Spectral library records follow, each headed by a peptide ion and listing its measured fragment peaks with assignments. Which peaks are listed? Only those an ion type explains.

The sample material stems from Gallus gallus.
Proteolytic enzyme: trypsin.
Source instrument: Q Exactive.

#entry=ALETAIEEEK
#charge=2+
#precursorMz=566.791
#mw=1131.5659
157.134 <100> [a_2] 185.127 <45> [b_2] 948.452 <35> [y_8] 819.409 <32> [y_7] 534.241 <23> [y_4] 647.325 <19> [y_5] 718.362 <18> [y_6] 930.443 <14> [y_8-H2O] 387.187 <12> [y_3-H2O] 276.155 <11> [y_2]
405.198 <9> [y_3] 102.055 <9> [immonium E] 243.132 <9> [LE internal] 147.113 <9> [y_1] 516.228 <8> [y_4-H2O] 302.135 <6> [ETA internal] 314.171 <6> [b_3] 397.209 <5> [b_4-H2O] 415.220 <5> [b_4] 215.140 <5> [LE-CO internal]
284.124 <5> [ETA-H2O internal] 372.177 <4> [IEE internal] 231.097 <3> [ET internal] 173.092 <3> [TA internal] 286.179 <2> [a_3] 203.102 <2> [ET-CO internal] 522.267 <2> [y_9-H2O++] 468.247 <2> [b_5-H2O]
Reliability: almost certain

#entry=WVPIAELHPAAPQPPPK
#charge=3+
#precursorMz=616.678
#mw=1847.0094
258.161 <100> [a_2] 438.271 <97> [y_4] 902.510 <86> [y_9] 110.072 <77> [immonium H] 341.218 <42> [y_3] 781.941 <40> [y_15++] 159.092 <32> [immonium W] 676.869 <31> [y_13++] 411.224 <24> [PIAE internal] 147.113 <22> [y_1]
521.626 <17> [y_15+++] 524.308 <15> [PIAEL internal] 1039.562 <13> [y_10]
Reliability: almost certain

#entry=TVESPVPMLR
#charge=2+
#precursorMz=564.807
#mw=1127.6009
201.121 <100> [b_2] 928.492 <85> [y_8] 712.417 <63> [y_6] 799.450 <55> [y_7] 516.300 <53> [y_4] 288.203 <36> [y_2] 104.053 <26> [immonium M] 499.270 <16> [y_4-NH3]
Reliability: almost certain